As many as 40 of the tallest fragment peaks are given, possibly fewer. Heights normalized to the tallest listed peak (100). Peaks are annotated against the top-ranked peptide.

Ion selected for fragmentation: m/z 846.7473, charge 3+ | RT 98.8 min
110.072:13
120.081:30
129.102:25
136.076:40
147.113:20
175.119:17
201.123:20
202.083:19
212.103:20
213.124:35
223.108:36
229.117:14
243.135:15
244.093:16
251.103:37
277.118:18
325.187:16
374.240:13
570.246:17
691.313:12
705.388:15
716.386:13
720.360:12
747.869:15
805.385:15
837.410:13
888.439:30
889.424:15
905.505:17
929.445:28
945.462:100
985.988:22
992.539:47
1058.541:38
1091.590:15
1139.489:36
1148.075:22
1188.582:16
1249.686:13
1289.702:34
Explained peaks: 147.113 (y_1), 374.240 (y_3), 716.386 (y_6), 888.439 (y_8), 945.462 (y_9), 1058.541 (y_10), 251.103 (b_2), 1139.489 (b_10), 570.246 (b_10++), 691.313 (b_12++), 129.102 (y_1-H2O), 223.108 (a_2), 201.123 (internal EV-CO), 229.117 (internal EV), 243.135 (internal EI), 136.076 (immonium Y)
Top hit: SYVDDKQSSEIEVIGGDNLDNLK
Probability: 90%
Precursor mass error: +2.7 ppm
Explained intensity: 49%
Backbone bonds with an ion: 9 of 22
From protein: Hypoxanthine phosphoribosyltransferase (DPMN_058387, A0A9D4C1X7)
Location: 103-125
Order not fixed by the main ion series: S1-Y2, V3-E10, I11-E12, G16-D17, N18-D20, N21-L22

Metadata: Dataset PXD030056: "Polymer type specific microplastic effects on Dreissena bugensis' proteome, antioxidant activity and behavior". Sampled organism(s): Dreissena rostriformis bugensis. Sample details: material: digestive gland. The protease used was trypsin. Instrument | Q Exactive HF-X.